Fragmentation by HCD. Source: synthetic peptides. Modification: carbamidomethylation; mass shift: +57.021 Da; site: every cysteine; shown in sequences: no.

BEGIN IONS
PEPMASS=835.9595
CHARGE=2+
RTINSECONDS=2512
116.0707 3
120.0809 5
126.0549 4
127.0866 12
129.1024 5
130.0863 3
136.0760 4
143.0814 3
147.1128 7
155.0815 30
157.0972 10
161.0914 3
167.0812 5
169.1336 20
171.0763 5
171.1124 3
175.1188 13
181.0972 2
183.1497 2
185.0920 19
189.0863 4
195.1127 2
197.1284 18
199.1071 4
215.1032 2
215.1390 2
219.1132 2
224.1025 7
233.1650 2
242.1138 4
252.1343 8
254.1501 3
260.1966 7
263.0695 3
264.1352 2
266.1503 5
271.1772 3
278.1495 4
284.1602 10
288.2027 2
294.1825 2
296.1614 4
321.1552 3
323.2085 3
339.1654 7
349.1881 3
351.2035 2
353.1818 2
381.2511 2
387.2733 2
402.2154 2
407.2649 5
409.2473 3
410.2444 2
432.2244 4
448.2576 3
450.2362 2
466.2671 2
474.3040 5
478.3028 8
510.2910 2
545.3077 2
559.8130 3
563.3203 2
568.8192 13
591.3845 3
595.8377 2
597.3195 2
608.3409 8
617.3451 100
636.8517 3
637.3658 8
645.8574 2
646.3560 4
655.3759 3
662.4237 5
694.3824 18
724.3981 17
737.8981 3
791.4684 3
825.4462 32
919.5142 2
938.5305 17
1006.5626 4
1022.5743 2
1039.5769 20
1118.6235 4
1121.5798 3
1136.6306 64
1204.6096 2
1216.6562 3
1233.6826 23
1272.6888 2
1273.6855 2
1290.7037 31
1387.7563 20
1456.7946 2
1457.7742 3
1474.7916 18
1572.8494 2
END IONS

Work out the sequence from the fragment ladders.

The precursor's neutral mass is 1669.904 Da, given m/z 835.9595 and charge 2+.

y series, read from the C-terminus, beginning at water plus a proton (19.018):
y1 175.1188: +156.1010 = R
y2 288.2027: +113.0839 = L/I
y3 387.2733: +99.0706 = V
y4 474.3040: +87.0307 = S
y5 637.3658: +163.0618 = Y
y6 724.3981: +87.0323 = S
y7 825.4462: +101.0481 = T
y8 938.5305: +113.0843 = L/I
y9 1039.5769: +101.0464 = T
y10 1136.6306: +97.0537 = P
y11 1233.6826: +97.0520 = P
y12 1290.7037: +57.0211 = G
y13 1387.7563: +97.0526 = P
y14 1474.7916: +87.0353 = S
Step from the last y ion to MH+: 196.12 = a gap, perhaps P + V

b ions, from the N-terminus, starting at a proton (1.007):
b2 197.1284: +196.1211 = a gap, perhaps P + V
b3 284.1602: +87.0318 = S

From these steps alone: [196.1211]SPGPPTLTSYSVLR. Read L as L or I.

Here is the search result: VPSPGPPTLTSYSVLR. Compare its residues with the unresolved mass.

196.1211: VP, 196.121 by calculation
Calculated mass 1669.904 Da; observed 1669.904 Da.

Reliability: 99%
Identified fragments: y11++ (617.3451), y10+ (1136.6306), y7+ (825.4462), y12+ (1290.7037), internal PG (155.0815), y11+ (1233.6826), y13+ (1387.7563), a2+ (169.1336), y9+ (1039.5769), internal PS (185.0920), y14+ (1474.7916), b2+ (197.1284), y13++ (694.3824), y6+ (724.3981), y8+ (938.5305), y1+ (175.1188), y10++ (568.8192), internal PG-CO (127.0866), b3+ (284.1602), internal PS-CO (157.0972), y5+ (637.3658), internal PGP (252.1343), y11-H2O++ (608.3409), internal SPG-H2O (224.1025), internal PSPG (339.1654), b3-H2O+ (266.1503), y4+ (474.3040), internal PS-H2O (167.0812), internal TS-H2O (171.0763), Imm-Y (136.0760), internal PPT (296.1614), y10-H2O+ (1118.6235), internal PT (199.1071), internal SPG (242.1138), internal TS (189.0863), internal PPT-H2O (278.1495), internal TS-CO (161.0914), y14++ (737.8981), internal PT-CO (171.1124), y2-NH3+ (271.1772), internal PPTL (409.2473), y12-H2O++ (636.8517), y14-NH3+ (1457.7742), internal PGPP (349.1881), y11-NH3+ (1216.6562), y10-H2O++ (559.8130), y2+ (288.2027), internal GPPT (353.1818), y12++ (645.8574), internal PPTLT (510.2910), internal PGPPTL (563.3203), internal PP (195.1127), y12-NH3+ (1273.6855), y12-H2O+ (1272.6888), internal TL (215.1390), internal PT-H2O (181.0972), internal PGPPT (450.2362), y3+ (387.2733), internal PPTLTS (597.3195)